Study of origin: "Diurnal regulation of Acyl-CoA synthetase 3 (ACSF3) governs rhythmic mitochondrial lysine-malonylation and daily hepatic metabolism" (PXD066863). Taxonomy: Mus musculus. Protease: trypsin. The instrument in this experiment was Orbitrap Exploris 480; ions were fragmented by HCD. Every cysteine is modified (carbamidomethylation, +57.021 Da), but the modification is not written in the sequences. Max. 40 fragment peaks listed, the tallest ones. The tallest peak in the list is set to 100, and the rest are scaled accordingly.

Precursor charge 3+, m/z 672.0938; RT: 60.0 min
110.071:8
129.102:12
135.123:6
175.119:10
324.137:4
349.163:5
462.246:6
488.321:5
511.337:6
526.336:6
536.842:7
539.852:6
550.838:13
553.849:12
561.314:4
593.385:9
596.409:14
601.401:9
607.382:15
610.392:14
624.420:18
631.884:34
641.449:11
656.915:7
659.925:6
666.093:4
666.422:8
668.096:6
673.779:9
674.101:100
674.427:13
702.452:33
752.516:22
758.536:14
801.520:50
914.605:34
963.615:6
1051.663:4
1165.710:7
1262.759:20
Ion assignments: [(175.119, "y1"), (488.321, "y4"), (601.401, "y5"), (702.452, "y6"), (801.520, "y7"), (914.605, "y8"), (1051.663, "y9"), (526.336, "y9²⁺"), (1165.710, "y11"), (1262.759, "y12"), (631.884, "y12²⁺"), (511.337, "b5"), (624.420, "b6"), (752.516, "b7"), (963.615, "b10"), (550.838, "b11²⁺"), (607.382, "b12²⁺"), (656.915, "b13²⁺"), (666.093, "p-H2O³⁺"), (666.422, "p-NH3³⁺"), (349.163, "internal-PGGH"), (462.246, "internal-PGGHL"), (561.314, "internal-PGGHLV"), (110.071, "Imm-H")]
Best match: RLAGLLKPGGHLVTLVTLR
Confidence: 99%
Mass error: +1.0 ppm
Explained intensity: 58%
Bonds covered: 11 of 18
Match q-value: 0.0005
From protein: Indolethylamine N-methyltransferase (Inmt, P40936)
Position in protein: 183-201
Measured neutral mass: 2013.260 Da
Order not fixed by the main ion series: R1-L5, V16-L18